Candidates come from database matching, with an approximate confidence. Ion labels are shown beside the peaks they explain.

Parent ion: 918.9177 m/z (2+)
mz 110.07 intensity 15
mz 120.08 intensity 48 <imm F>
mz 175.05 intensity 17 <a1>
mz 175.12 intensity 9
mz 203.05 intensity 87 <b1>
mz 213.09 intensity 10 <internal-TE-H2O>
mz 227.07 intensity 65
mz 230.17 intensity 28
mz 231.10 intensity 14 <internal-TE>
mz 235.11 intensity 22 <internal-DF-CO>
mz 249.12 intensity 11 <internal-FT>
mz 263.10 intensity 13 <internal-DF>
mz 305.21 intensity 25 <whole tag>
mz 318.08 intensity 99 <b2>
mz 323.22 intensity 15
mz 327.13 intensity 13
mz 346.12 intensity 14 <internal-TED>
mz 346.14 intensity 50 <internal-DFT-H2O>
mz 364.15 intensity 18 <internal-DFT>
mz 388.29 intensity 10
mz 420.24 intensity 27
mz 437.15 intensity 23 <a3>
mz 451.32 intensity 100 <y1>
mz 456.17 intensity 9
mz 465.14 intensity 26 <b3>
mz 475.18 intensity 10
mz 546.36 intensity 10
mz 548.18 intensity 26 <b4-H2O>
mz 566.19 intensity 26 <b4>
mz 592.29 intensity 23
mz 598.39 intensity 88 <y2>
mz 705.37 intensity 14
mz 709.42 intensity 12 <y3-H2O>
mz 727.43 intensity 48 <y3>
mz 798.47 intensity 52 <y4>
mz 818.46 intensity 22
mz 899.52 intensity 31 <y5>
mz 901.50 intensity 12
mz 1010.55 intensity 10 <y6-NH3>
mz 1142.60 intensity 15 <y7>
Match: (ac)-C(cam)DFTEDQTAEFK(tmtpro)
Match confidence: 99%
Chemical formula: C73[13C]7H118N16[15N]2O29S
Precursor mass error: +0.0 ppm
Explained intensity: 76%
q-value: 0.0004
Source protein: Myosin light polypeptide 6 (MYL6, P60660)
Position in protein: 2-13
Taxon: Homo sapiens
Order taken from the database: D6-Q7

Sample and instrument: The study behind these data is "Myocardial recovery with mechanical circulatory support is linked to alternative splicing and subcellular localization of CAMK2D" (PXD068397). Derived from Homo sapiens. Digestion was done with trypsin. Spectra from Q Exactive HF-X. Where isotope peaks gave a fragment's charge, it was converted to its singly charged m/z.